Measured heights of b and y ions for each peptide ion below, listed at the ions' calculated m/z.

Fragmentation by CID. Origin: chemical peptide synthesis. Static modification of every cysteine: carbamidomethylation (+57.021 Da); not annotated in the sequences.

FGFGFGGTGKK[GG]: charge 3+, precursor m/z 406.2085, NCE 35
```
m/z: 506.764 Int.: 100 "y9^2+"
m/z: 535.275 Int.: 57 "y10^2+"
m/z: 433.230 Int.: 44 "y8^2+"
m/z: 205.097 Int.: 39 "b2"
m/z: 446.272 Int.: 26 "y3"
m/z: 352.166 Int.: 13 "b3"
m/z: 274.164 Int.: 10 "y4^2+"
m/z: 661.363 Int.: 8 "y6"
m/z: 547.320 Int.: 7 "y4"
m/z: 556.255 Int.: 7 "b5"
m/z: 331.185 Int.: 6 "y6^2+"
m/z: 409.187 Int.: 6 "b4"
m/z: 389.251 Int.: 5 "y2"
m/z: 604.341 Int.: 5 "y5"
m/z: 613.277 Int.: 4 "b6"
m/z: 478.735 Int.: 3 "b10^2+"
m/z: 223.640 Int.: 2 "y3^2+"
m/z: 670.298 Int.: 2 "b7"
```

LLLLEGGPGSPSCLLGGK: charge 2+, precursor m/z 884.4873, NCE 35
```
m/z: 1072.546 Int.: 100 "y11"
m/z: 831.439 Int.: 96 "y8"
m/z: 1186.589 Int.: 92 "y13"
m/z: 1129.567 Int.: 39 "y12"
m/z: 1315.631 Int.: 37 "y14"
m/z: 937.535 Int.: 31 "b10"
m/z: 696.429 Int.: 24 "b7"
m/z: 1507.819 Int.: 21 "b15"
m/z: 771.403 Int.: 18 "y16^2+"
m/z: 918.471 Int.: 18 "y9"
m/z: 714.861 Int.: 14 "y15^2+"
m/z: 582.386 Int.: 12 "b5"
m/z: 340.259 Int.: 10 "b3"
m/z: 374.240 Int.: 8 "y4"
m/z: 536.776 Int.: 8 "y11^2+"
m/z: 565.287 Int.: 8 "y12^2+"
m/z: 639.408 Int.: 8 "b6"
m/z: 850.503 Int.: 8 "b9"
m/z: 1428.715 Int.: 8 "y15"
m/z: 1394.735 Int.: 7 "b14"
m/z: 261.156 Int.: 6 "y3"
m/z: 453.344 Int.: 6 "b4"
m/z: 647.354 Int.: 6 "y6"
m/z: 975.493 Int.: 5 "y10"
m/z: 658.319 Int.: 4 "y14^2+"
m/z: 487.324 Int.: 3 "y5"
m/z: 593.798 Int.: 3 "y13^2+"
m/z: 1121.620 Int.: 3 "b12"
m/z: 1281.651 Int.: 3 "b13"
m/z: 1564.840 Int.: 3 "b16"
m/z: 734.387 Int.: 2 "y7"
m/z: 793.482 Int.: 2 "b8"
m/z: 1621.862 Int.: 2 "b17"
m/z: 827.945 Int.: 1 "y17^2+"
m/z: 1541.799 Int.: 1 "y16"
```

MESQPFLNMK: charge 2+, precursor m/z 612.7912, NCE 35
```
m/z: 749.401 Int.: 100 "y6"
m/z: 964.492 Int.: 62 "y8"
m/z: 261.090 Int.: 27 "b2"
m/z: 476.181 Int.: 25 "b4"
m/z: 392.196 Int.: 12 "y3"
m/z: 877.460 Int.: 10 "y7"
m/z: 348.122 Int.: 8 "b3"
m/z: 833.386 Int.: 8 "b7"
m/z: 505.280 Int.: 5 "y4"
m/z: 947.429 Int.: 5 "b8"
m/z: 1078.470 Int.: 5 "b9"
m/z: 1093.535 Int.: 5 "y9"
m/z: 375.204 Int.: 2 "y6^2+"
m/z: 482.750 Int.: 2 "y8^2+"
m/z: 547.271 Int.: 2 "y9^2+"
```

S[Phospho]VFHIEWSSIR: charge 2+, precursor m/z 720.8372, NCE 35
```
m/z: 514.270 Int.: 100 "y8^2+"
m/z: 777.389 Int.: 68 "y6"
m/z: 587.804 Int.: 47 "y9^2+"
m/z: 890.473 Int.: 41 "y7"
m/z: 648.346 Int.: 33 "y5"
m/z: 1027.532 Int.: 29 "y8"
m/z: 637.338 Int.: 19 "y10^2+"
m/z: 462.267 Int.: 17 "y4"
m/z: 664.285 Int.: 17 "b5"
m/z: 551.201 Int.: 12 "b4"
m/z: 375.235 Int.: 8 "y3"
m/z: 793.328 Int.: 8 "b6"
m/z: 288.203 Int.: 4 "y2"
m/z: 979.407 Int.: 4 "b7"
m/z: 414.142 Int.: 3 "b3"
m/z: 1174.600 Int.: 2 "y9"
```

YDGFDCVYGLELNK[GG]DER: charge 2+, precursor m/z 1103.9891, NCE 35
```
m/z: 1187.601 Int.: 100 "y9"
m/z: 1350.665 Int.: 93 "y10"
m/z: 1017.496 Int.: 67 "y7"
m/z: 888.453 Int.: 46 "y6"
m/z: 964.944 Int.: 46 "y15^2+"
m/z: 775.369 Int.: 34 "y5"
m/z: 1130.580 Int.: 19 "y8"
m/z: 1449.733 Int.: 14 "y11"
m/z: 1609.764 Int.: 13 "y12"
m/z: 661.326 Int.: 12 "y4"
m/z: 857.313 Int.: 12 "b7"
m/z: 1020.377 Int.: 11 "b8"
m/z: 598.214 Int.: 10 "b5"
m/z: 1190.482 Int.: 10 "b10"
m/z: 1903.817 Int.: 9 "b15"
m/z: 1319.525 Int.: 8 "b11"
m/z: 758.245 Int.: 7 "b6"
m/z: 862.899 Int.: 6 "y13^2+"
m/z: 1432.609 Int.: 6 "b12"
m/z: 419.188 Int.: 5 "y3"
m/z: 1724.791 Int.: 5 "y13"
m/z: 805.386 Int.: 4 "y12^2+"
m/z: 1077.398 Int.: 4 "b9"
m/z: 1022.457 Int.: 3 "y16^2+"
m/z: 1788.790 Int.: 3 "b14"
m/z: 483.187 Int.: 2 "b4"
m/z: 675.836 Int.: 2 "y10^2+"
m/z: 1016.933 Int.: 2 "b16^2+"
m/z: 1546.652 Int.: 2 "b13"
m/z: 336.119 Int.: 1 "b3"
m/z: 725.370 Int.: 1 "y11^2+"
m/z: 894.898 Int.: 1 "b14^2+"
m/z: 936.433 Int.: 1 "y14^2+"
```

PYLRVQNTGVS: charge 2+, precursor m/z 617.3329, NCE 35
```
m/z: 564.812 Int.: 100 "b10^2+"
m/z: 515.277 Int.: 40 "b9^2+"
m/z: 757.436 Int.: 23 "b6"
m/z: 1029.548 Int.: 15 "b9"
m/z: 871.478 Int.: 13 "b7"
m/z: 973.543 Int.: 11 "y9"
m/z: 486.767 Int.: 10 "b8^2+"
m/z: 530.309 Int.: 10 "b4"
m/z: 477.230 Int.: 9 "y5"
m/z: 436.243 Int.: 6 "b7^2+"
m/z: 629.377 Int.: 6 "b5"
m/z: 972.526 Int.: 6 "b8"
m/z: 261.123 Int.: 5 "b2"
m/z: 363.187 Int.: 5 "y4"
m/z: 860.458 Int.: 4 "y8"
m/z: 205.118 Int.: 2 "y2"
m/z: 374.207 Int.: 2 "b3"
m/z: 430.733 Int.: 2 "y8^2+"
m/z: 568.807 Int.: 2 "y10^2+"
m/z: 605.289 Int.: 2 "y6"
m/z: 704.357 Int.: 2 "y7"
m/z: 262.140 Int.: 1 "y3"
m/z: 1128.616 Int.: 1 "b10"
m/z: 1136.606 Int.: 1 "y10"
```

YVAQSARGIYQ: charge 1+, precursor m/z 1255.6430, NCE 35
```
m/z: 1109.574 Int.: 100 "b10"
m/z: 776.405 Int.: 47 "b7"
m/z: 794.416 Int.: 12 "y7"
m/z: 946.510 Int.: 12 "b9"
m/z: 1092.580 Int.: 11 "y10"
m/z: 707.383 Int.: 7 "y6"
m/z: 620.304 Int.: 6 "b6"
m/z: 993.511 Int.: 6 "y9"
m/z: 833.426 Int.: 5 "b8"
m/z: 636.346 Int.: 4 "y5"
m/z: 462.235 Int.: 2 "b4"
m/z: 480.245 Int.: 2 "y4"
```